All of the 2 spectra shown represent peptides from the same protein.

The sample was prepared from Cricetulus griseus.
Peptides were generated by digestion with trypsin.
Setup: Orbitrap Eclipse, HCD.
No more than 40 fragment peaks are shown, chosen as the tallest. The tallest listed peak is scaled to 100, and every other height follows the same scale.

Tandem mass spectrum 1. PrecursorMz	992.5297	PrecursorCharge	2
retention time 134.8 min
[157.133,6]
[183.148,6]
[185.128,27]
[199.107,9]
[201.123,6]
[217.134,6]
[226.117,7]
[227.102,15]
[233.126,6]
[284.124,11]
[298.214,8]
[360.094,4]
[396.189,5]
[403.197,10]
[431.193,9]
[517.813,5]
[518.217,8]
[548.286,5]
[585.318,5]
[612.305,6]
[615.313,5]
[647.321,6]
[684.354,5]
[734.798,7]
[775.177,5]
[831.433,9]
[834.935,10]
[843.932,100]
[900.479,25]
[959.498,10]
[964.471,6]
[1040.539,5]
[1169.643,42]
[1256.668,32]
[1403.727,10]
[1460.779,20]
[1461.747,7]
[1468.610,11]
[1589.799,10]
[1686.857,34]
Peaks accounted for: y5 (647.321) | y7 +AL (831.433) | y8 +Q (959.498) | y10 +PI (1169.643) | y10++ (585.318) | y11 +S (1256.668) | y12 +F (1403.727) | y13 +G (1460.779) | y14 +E (1589.799) | y15 +P (1686.857) | y15++ (843.932) | y16++ +L (900.479) | b2 +IA (185.128) | b3 +L (298.214) | y15-H2O++ (834.935) | a2 (157.133) | internal-PE-CO (199.107) | internal-PE (227.102) | internal-PEG (284.124) | internal-PEGF (431.193)
Candidates, best first:
1) IALPEGFSPIQALEELEK, probability 99%

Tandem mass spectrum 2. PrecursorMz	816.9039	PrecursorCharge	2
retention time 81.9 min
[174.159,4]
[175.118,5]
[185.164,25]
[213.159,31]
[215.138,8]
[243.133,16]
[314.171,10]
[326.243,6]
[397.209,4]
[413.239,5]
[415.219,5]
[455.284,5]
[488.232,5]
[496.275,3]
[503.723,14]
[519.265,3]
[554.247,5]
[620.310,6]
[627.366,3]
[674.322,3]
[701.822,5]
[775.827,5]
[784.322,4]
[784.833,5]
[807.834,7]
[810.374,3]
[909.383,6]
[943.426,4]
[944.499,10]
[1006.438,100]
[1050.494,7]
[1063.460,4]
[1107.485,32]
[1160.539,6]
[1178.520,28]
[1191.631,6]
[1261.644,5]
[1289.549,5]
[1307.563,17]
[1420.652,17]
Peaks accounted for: y1 +R (175.118) | y4 +GWT (519.265) | y5 +T (620.310) | y7 +C(cam)E (909.383) | y8 +P (1006.438) | y8++ (503.723) | y9 +T (1107.485) | y9++ (554.247) | y10 +A (1178.520) | y11 +E (1307.563) | y12 +L (1420.652) | b2 +LV (213.159) | b3 +L (326.243) | b4 +E (455.284) | b6 +AT (627.366) | y11-H2O (1289.549) | y12-H2O++ (701.822) | a2 (185.164) | internal-LE-CO (215.138) | internal-LE (243.133) | internal-LEA (314.171) | internal-VLEA (413.239) | internal-LEAT (415.219)
Candidates, best first:
1) LVLEATPC(cam)ETGWTR, probability 99%

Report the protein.
WD repeat-containing protein 81 (Wdr81, A0A9J7GD94).